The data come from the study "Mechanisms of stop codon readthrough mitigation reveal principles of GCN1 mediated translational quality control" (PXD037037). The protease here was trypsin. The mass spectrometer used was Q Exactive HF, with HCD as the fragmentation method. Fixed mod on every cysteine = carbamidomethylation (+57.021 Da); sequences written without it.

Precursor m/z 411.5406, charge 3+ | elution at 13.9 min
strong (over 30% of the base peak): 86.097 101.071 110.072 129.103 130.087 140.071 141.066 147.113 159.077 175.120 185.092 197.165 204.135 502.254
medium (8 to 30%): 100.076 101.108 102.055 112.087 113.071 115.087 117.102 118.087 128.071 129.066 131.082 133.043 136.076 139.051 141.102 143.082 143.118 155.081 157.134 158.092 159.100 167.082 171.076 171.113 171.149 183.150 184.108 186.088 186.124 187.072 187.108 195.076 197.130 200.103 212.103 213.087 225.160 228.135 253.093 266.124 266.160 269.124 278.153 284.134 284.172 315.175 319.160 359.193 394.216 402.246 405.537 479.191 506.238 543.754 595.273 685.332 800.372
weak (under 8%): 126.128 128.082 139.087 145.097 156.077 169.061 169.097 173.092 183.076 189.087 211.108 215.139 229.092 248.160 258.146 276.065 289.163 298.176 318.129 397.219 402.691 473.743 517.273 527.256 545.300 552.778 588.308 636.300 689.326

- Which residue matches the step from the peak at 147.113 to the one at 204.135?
  It works out to 57.022, which fits glycine (G) (residue mass 57.021).

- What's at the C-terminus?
  The residue is lysine (K).

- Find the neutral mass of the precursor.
  The value is 1231.600 Da, the product of (m/z − 1.00728) and 3.

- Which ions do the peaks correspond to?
  147.11 -> y1 +K | 204.14 -> y2 +G | 319.16 -> y3 +D | 479.19 -> y4 +C | 689.33 -> y6 +PI | 473.74 -> y8(2+) +TR | 502.25 -> y9(2+) +G | 552.78 -> y10(2+) +T | 543.75 -> b10(2+) | 129.10 -> y1-18 | 130.09 -> y1-17 | 186.12 -> y2-18 | 187.11 -> y2-17 | 212.10 -> b2-18 | 213.09 -> b2-17 | 269.12 -> b3-18 | 527.26 -> b5-17 | 506.24 -> b9-18(2+) | 101.07 -> a1 | 405.54 -> precursor-18(3+) | 86.10 -> immonium L/I | 101.11 -> immonium K | 112.09 -> immonium R-17 | 133.04 -> immonium C(cam)

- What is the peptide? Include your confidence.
  QTGTRPICDGK
Estimated confidence: confident
Alternatives: -